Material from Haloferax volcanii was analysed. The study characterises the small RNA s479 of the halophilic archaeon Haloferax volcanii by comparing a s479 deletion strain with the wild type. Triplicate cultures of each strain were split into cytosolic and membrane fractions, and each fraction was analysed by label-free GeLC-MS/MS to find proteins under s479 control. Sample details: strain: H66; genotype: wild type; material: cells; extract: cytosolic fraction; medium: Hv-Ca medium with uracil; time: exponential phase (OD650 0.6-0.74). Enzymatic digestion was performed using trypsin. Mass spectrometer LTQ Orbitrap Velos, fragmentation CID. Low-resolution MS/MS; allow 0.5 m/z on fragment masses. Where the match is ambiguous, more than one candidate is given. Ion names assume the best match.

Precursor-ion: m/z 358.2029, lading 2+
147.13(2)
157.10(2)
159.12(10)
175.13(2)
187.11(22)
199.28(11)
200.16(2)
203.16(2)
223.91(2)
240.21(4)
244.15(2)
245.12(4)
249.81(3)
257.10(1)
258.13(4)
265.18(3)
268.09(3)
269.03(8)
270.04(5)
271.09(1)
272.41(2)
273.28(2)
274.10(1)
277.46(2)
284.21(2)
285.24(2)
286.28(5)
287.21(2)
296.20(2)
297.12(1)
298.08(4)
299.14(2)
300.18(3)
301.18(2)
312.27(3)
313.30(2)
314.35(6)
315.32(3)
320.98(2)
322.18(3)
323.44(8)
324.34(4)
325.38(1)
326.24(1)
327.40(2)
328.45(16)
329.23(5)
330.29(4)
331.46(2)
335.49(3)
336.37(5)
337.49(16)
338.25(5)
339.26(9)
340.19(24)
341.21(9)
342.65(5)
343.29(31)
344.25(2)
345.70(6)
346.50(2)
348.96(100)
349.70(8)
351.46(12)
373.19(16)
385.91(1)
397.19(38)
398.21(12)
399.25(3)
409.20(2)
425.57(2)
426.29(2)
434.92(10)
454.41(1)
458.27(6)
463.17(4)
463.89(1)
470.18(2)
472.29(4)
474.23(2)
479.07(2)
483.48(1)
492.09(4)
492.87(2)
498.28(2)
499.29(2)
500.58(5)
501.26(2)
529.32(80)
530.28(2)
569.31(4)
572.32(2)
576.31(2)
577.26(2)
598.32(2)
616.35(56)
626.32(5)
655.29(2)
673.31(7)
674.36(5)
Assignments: 147.13 y1, 159.12 a2, 187.11 b2, 240.21 b3-H2O, 258.13 b3, 343.29 y3, 348.96 prec-H2O^2, 373.19 b4, 458.27 y4, 529.32 y5, 530.28 y5 iso1, 569.31 b6, 598.32 y6-H2O, 616.35 y6
Rank 1: VSADPVK [0.99]
Modifications: none | Elemental formula: C31H54N8O11 | Intensity explained: 47% | Bond coverage: 5 of 6 | Measured neutral mass: 714.391 Da | Order not fixed by the main ion series: P5-V6